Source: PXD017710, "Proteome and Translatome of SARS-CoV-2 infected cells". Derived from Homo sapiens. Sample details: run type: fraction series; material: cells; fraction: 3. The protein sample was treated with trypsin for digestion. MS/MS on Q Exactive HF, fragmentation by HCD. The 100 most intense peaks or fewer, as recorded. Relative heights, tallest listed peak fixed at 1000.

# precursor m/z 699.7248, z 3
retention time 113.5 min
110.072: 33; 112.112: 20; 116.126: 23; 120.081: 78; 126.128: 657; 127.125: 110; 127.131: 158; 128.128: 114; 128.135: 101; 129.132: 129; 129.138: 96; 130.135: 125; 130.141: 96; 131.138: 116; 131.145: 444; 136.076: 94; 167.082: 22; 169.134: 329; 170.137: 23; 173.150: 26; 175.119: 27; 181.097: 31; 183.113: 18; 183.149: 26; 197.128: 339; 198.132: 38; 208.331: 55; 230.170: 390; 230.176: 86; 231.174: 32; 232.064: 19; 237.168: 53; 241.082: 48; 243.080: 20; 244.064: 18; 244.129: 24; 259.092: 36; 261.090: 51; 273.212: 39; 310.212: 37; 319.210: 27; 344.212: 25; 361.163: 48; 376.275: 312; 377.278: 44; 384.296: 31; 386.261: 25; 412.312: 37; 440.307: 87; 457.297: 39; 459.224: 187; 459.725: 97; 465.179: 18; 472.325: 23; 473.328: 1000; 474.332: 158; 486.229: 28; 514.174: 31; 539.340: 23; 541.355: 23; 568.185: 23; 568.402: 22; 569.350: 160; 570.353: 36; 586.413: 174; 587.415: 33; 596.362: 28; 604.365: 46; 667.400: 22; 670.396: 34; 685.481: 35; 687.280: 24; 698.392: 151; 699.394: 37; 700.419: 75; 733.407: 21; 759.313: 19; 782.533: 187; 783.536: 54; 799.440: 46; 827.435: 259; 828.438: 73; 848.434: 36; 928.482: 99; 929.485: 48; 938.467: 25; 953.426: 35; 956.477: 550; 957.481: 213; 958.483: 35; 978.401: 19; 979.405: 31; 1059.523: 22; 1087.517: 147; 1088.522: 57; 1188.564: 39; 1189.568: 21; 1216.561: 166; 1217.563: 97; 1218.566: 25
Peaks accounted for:
* 376.28 = y1 +K[TMT6plex]
* 473.33 = y2 +P
* 237.17 = y2^2
* 586.41 = y3 +L
* 685.48 = y4 +V
* 782.53 = y5 +P
* 440.31 = b2 +[TMT6plex]-PL
* 569.35 = b3 +E
* 827.44 = b5 +EE
* 956.48 = b6 +E
* 1087.52 = b7 +M
* 1216.56 = b8 +E
* 568.40 = y3-H2O
* 938.47 = b6-H2O
* 412.31 = a2
* 541.36 = a3
* 799.44 = a5
* 928.48 = a6
* 1059.52 = a7
* 1188.56 = a8
* 169.13 = int(VP-CO)
* 197.13 = int(VP)
* 241.08 = int(EE-H2O)
* 243.08 = int(EM-H2O)
* 259.09 = int(EE)
* 261.09 = int(EM)
* 310.21 = int(PVL)
* 230.17 = cleaved tag
* 126.13 = reporter
* 127.13 = reporter
* 127.13 = reporter
* 128.13 = reporter
* 128.14 = reporter
* 129.13 = reporter
* 129.14 = reporter
* 130.14 = reporter
* 130.14 = reporter
* 131.14 = reporter
* 131.15 = reporter
* 170.14 = int(VP-CO) 13C
* 198.13 = int(VP) 13C
* 231.17 = cleaved tag 13C
* 377.28 = y1 13C
* 474.33 = y2 13C
* 570.35 = b3 13C
* 587.42 = y3 13C
* 783.54 = y5 13C
* 828.44 = b5 13C
* 929.49 = a6 13C
* 957.48 = b6 13C
* 958.48 = b6 13C2
* 1088.52 = b7 13C
* 1189.57 = a8 13C
* 1217.56 = b8 13C
* 1218.57 = b8 13C2
Leading candidate: [TMT6plex]-PLEEEEMEVPVLPK[TMT6plex]
Match confidence: near certain
Mods: a TMT 6/10/11-plex tag on the N-terminus and a TMT 6/10/11-plex tag on K14 | Formula: C89[13C]8H159N17[15N]2O29S | Theoretical neutral mass: 2096.1481 Da | Explained intensity: 81% | Bonds covered: 11 of 13 | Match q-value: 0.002 | From protein: Nuclear pore complex protein Nup153 (NUP153, P49790) | Position in protein: 461-474 | Order not fixed by the main ion series: P1-L2